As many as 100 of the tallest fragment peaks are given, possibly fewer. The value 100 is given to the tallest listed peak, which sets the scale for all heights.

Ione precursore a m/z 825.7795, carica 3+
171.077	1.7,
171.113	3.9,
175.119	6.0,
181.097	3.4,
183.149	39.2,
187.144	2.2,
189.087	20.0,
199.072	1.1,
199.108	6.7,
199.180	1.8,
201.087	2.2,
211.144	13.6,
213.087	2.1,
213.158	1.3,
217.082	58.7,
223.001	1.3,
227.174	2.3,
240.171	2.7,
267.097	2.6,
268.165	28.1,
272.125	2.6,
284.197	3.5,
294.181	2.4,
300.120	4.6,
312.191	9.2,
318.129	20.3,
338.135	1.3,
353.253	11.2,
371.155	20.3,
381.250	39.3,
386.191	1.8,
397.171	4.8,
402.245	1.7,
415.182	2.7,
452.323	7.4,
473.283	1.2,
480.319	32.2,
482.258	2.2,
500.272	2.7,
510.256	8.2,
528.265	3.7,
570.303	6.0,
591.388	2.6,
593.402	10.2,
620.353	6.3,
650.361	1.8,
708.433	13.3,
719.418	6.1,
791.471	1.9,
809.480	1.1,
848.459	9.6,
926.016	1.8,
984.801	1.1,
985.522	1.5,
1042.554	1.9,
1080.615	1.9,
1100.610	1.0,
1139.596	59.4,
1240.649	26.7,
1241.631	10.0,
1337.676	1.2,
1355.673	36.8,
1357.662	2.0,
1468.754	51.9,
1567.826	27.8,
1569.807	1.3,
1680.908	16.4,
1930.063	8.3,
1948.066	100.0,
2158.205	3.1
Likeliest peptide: SETPIPGLLVIDTPGHEVFANLR (99%)
Calculated mass: 2474.3169 Da
Precursor mass error: -0.1 ppm
Bond coverage: 19 of 22
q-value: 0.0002
Source protein: Probable translation initiation factor IF-2 (aIF-2, A0A060HQ01)
Location: 66-88
Neutral mass: 2474.317 Da
Explained peaks:
175.119,y1 +R
402.245,y3 +NL
473.283,y4 +A
620.353,y5 +F
719.418,y6 +V
848.459,y7 +E
985.522,y8 +H
1042.554,y9 +G
1139.596,y10 +P
570.303,y10^2
1240.649,y11 +T
1355.673,y12 +D
1468.754,y13 +I
1567.826,y14 +V
1680.908,y15 +L
926.016,y17^2 +GL
1948.066,y18 +P
2158.205,y20 +PI
217.082,b2 +SE
318.129,b3 +T
415.182,b4 +P
528.265,b5 +I
1930.063,y18-H2O
199.072,b2-H2O
300.120,b3-H2O
397.171,b4-H2O
510.256,b5-H2O
189.087,a2
500.272,a5
171.113,int. GL
181.097,int. TP-H2O
183.149,int. PI-CO
199.108,int. TP
199.180,int. LL-CO
211.144,int. PI
213.158,int. LV
227.174,int. LL
268.165,int. IPG
284.197,int. GLL
294.181,int. TPI-H2O
312.191,int. TPI
371.155,int. DTPG
381.250,int. IPGL
480.319,int. PGLLV
591.388,int. PIPGLL
593.402,int. PGLLVI

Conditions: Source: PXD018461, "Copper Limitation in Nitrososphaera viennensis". Material from Nitrososphaera viennensis EN76 was analysed. Sample details: strain: EN76; material: cells; treatment: copper limitation (TETA chelator); time: 13 days; extract: TRIzol protein extract. Proteolysis: trypsin. The peptides were measured on Q Exactive Plus. Charge deconvolution was applied to those fragments whose charge was readable.